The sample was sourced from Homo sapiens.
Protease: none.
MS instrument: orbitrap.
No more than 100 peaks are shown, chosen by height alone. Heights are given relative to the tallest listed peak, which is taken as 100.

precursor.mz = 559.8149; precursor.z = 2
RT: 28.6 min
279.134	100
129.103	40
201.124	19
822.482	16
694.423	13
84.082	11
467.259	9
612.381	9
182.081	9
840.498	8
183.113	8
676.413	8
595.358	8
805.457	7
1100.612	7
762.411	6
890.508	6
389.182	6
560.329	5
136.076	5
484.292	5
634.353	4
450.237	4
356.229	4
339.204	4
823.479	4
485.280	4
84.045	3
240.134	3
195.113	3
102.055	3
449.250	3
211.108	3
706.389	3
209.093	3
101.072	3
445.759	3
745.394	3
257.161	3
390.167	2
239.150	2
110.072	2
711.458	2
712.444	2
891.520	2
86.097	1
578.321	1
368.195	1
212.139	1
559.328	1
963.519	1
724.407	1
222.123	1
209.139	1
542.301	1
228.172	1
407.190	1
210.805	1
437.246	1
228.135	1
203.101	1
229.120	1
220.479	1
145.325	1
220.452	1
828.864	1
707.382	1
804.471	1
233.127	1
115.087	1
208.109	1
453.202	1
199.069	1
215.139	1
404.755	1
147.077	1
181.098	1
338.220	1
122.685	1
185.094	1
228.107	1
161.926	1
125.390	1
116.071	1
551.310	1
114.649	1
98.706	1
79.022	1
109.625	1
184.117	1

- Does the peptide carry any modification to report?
  No, nothing to report.

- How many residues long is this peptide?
  9 residues in total.

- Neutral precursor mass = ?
  It is 1117.615 Da, since (m/z − 1.00728) × 2 gives that value.

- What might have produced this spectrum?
  1. EVKQKVQPY (prob. 99%)

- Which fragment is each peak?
  279.13 -> y2; 201.12 -> a2; 822.48 -> b7-18; 694.42 -> b6-18; 84.08 -> immonium K-17; 467.26 -> b4-18; 182.08 -> y1; 840.50 -> b7; 595.36 -> b5-18; 762.41 -> y6; 890.51 -> y7; 389.18 -> y3-18; 136.08 -> immonium Y; 634.35 -> y5; 356.23 -> internal-VKQ; 339.20 -> b3-18; 823.48 -> b7-18 iso1; 485.28 -> b4; 84.05 -> immonium E-18; 102.06 -> a1; 211.11 -> b2-18; 101.07 -> immonium Q; 445.76 -> y7(2+); 745.39 -> y6-17; 257.16 -> internal-KQ; 390.17 -> y3-17; 712.44 -> b6; 228.17 -> internal-VK; 407.19 -> y3; 437.25 -> y7-17(2+); 228.14 -> internal-VQ; 229.12 -> b2; 551.31 -> precursor-17(2+)